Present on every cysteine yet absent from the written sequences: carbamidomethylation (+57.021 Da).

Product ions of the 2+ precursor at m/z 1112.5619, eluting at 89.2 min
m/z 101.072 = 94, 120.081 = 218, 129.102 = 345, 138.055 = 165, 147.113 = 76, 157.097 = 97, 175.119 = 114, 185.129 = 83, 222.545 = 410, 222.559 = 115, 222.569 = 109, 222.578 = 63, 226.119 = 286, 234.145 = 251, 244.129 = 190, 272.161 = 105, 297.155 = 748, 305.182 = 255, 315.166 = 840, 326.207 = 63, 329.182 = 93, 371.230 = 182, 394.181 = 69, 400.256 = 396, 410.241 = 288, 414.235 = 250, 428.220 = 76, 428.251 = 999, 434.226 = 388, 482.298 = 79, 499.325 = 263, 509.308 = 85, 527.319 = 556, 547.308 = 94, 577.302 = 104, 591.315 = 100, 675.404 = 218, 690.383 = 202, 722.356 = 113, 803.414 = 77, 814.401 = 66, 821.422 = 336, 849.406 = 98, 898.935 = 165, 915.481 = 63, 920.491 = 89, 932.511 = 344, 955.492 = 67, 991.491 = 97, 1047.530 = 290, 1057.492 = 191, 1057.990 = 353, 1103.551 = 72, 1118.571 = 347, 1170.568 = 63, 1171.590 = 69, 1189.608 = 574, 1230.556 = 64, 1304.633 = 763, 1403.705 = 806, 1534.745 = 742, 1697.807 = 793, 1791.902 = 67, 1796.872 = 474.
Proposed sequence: GVSAIVYMVDAADQEKIEASK, probability 99%
Chemical formula: C96H158N24O34S; Calculated mass: 2223.1093 Da; Matched intensity: 82%; Source protein: ADP-ribosylation factor-like protein 8A (ARL8A, Q96BM9); Organism: Homo sapiens
Identified fragments: imm(Q) at 101.072 | a2 at 129.102 | y1 at 147.113 | b2 at 157.097 | internal-AI at 185.129 | b3-H2O at 226.119 | y2 at 234.145 | b3 at 244.129 | internal-SAI at 272.161 | b4-H2O at 297.155 | y3 at 305.182 | b4 at 315.166 | internal-EKI at 371.230 | internal-VYM at 394.181 | a5 at 400.256 | b5-H2O at 410.241 | b5 at 428.251 | y4 at 434.226 | a6 at 499.325 | b6-H2O at 509.308 | b6 at 527.319 | y5 at 547.308 | y6 at 675.404 | b7 at 690.383 | b8-H2O at 803.414 | b8 at 821.422 | y15 2+ at 849.406 | y16 2+ at 898.935 | y8-NH3 at 915.481 | b9 at 920.491 | y8 at 932.511 | y17 2+ at 955.492 | y9 at 1047.530 | precursor-H2O 2+ at 1103.551 | y10 at 1118.571 | y11-H2O at 1171.590 | y11 at 1189.608 | y12 at 1304.633 | y13 at 1403.705 | y14 at 1534.745 | y15 at 1697.807 | y16 at 1796.872

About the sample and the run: Species of origin: Homo sapiens. Experimental condition: material: bladder tissue; method: LC-MS/MS, Q Exactive HF. Proteins were proteolysed with trypsin. Fragmentation by HCD.